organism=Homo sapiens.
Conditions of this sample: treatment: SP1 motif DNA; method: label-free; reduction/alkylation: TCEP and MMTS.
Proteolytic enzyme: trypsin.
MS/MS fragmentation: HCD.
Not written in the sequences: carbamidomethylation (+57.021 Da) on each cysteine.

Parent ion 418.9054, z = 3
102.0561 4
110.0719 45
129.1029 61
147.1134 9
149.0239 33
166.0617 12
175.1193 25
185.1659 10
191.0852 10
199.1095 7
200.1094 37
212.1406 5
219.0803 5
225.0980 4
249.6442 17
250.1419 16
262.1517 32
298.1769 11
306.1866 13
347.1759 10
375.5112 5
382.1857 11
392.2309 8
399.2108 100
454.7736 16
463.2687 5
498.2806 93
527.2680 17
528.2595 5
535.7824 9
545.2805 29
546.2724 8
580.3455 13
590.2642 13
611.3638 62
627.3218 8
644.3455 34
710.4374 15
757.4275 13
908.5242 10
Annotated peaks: 110.0719 imm. H | 175.1193 y1 | 191.0852 int(M[Oxidation]A-CO) | 199.1095 int(PT) | 200.1094 y3++ | 212.1406 b2-CH4SO | 219.0803 int(M[Oxidation]A) | 225.0980 int(HS) | 249.6442 y4++ | 262.1517 y2 | 298.1769 int(PTV) | 306.1866 y5++ | 347.1759 b3 | 382.1857 y3-NH3 | 399.2108 y3 | 454.7736 y8++ | 498.2806 y4 | 527.2680 b5-H2O | 545.2805 b5 | 580.3455 b6-CH4SO | 611.3638 y5 | 627.3218 b6-NH3 | 644.3455 b6 | 710.4374 y6 | 757.4275 b7
Sequence: KM[Oxidation]APTVLVHSR
Probability: 0.99
Mods: oxidation on M2; Chemical formula: C54H95N17O15S; Precursor error: +2.3 ppm; Matched intensity: 75%